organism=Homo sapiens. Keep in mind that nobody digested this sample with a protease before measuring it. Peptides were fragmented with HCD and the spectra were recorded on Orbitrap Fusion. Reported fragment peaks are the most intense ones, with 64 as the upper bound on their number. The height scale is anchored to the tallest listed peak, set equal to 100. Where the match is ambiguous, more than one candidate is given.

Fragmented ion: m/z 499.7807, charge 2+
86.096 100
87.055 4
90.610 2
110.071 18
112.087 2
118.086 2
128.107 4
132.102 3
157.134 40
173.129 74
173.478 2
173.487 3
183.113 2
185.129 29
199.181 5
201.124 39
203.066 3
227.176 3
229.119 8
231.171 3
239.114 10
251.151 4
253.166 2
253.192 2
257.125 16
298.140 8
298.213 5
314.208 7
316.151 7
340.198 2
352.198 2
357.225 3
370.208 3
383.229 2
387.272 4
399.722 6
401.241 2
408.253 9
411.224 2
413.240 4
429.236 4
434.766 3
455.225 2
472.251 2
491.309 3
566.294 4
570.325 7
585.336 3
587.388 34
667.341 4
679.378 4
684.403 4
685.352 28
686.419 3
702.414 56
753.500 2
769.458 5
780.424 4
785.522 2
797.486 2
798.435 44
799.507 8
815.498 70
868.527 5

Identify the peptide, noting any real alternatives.
SLIDSLLHT
Certainty: confident

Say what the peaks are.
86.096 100 Imm-L/I
87.055 4 n/a
90.610 2 n/a
110.071 18 Imm-H
112.087 2 n/a
118.086 2 n/a
128.107 4 n/a
132.102 3 n/a
157.134 40 n/a
173.129 74 a2
173.478 2 n/a
173.487 3 n/a
183.113 2 b2-H2O
185.129 29 n/a
199.181 5 internal LI-CO
201.124 39 b2
203.066 3 internal DS
227.176 3 internal LI
229.119 8 internal ID
231.171 3 n/a
239.114 10 y2-H2O
251.151 4 internal LH
253.166 2 n/a
253.192 2 n/a
257.125 16 y2
298.140 8 internal IDS-H2O
298.213 5 n/a
314.208 7 b3
316.151 7 internal IDS
340.198 2 n/a
352.198 2 y3-H2O
357.225 3 n/a
370.208 3 y3
383.229 2 n/a
387.272 4 n/a
399.722 6 y7++
401.241 2 a4
408.253 9 n/a
411.224 2 b4-H2O
413.240 4 n/a
429.236 4 b4
434.766 3 n/a
455.225 2 n/a
472.251 2 n/a
491.309 3 n/a
566.294 4 n/a
570.325 7 y5
585.336 3 n/a
587.388 34 n/a
667.341 4 y6-H2O
679.378 4 n/a
684.403 4 n/a
685.352 28 y6
686.419 3 n/a
702.414 56 n/a
753.500 2 n/a
769.458 5 n/a
780.424 4 y7-H2O
785.522 2 n/a
797.486 2 n/a
798.435 44 y7
799.507 8 n/a
815.498 70 n/a
868.527 5 n/a